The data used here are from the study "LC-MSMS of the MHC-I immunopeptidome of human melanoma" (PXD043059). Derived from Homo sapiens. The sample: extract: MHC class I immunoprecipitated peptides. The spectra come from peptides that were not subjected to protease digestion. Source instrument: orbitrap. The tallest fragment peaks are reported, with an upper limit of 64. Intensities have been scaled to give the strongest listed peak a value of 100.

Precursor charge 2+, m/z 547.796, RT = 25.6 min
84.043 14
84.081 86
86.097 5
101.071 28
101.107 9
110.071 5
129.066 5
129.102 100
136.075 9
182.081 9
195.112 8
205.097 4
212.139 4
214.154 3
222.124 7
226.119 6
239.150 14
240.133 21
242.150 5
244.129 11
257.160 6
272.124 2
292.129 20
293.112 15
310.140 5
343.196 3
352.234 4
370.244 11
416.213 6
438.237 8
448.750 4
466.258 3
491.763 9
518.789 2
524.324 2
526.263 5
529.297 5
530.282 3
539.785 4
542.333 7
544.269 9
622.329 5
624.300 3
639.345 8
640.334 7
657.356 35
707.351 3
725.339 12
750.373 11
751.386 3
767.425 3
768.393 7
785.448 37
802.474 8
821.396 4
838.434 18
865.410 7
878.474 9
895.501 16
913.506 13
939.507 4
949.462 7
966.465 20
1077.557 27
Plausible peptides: {"KQITADKQY": 0.99}
Formula: C48H79N13O16
Cleavages seen: 7 of 8
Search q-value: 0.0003
Protein match: ADP/ATP translocase 2 (SLC25A5, P05141)
Stretches of unproven order: K1-Q2
Annotated peaks: 182.08 y1 | 310.14 y2 | 438.24 y3 | 624.30 y5 | 725.34 y6 | 838.43 y7 | 257.16 b2 | 370.24 b3 | 542.33 b5 | 657.36 b6 | 785.45 b7 | 913.51 b8 | 292.13 y2-H2O | 293.11 y2-NH3 | 821.40 y7-NH3 | 949.46 y8-NH3 | 239.15 b2-H2O | 240.13 b2-NH3 | 352.23 b3-H2O | 524.32 b5-H2O | 639.35 b6-H2O | 640.33 b6-NH3 | 895.50 b8-H2O | 448.75 b8-NH3^2+ | 101.11 a1 | 343.20 int. QIT | 416.21 int. TADK | 84.04 immonium Q-NH3 | 84.08 immonium K-NH3 | 86.10 immonium L/I | 101.07 immonium Q | 136.08 immonium Y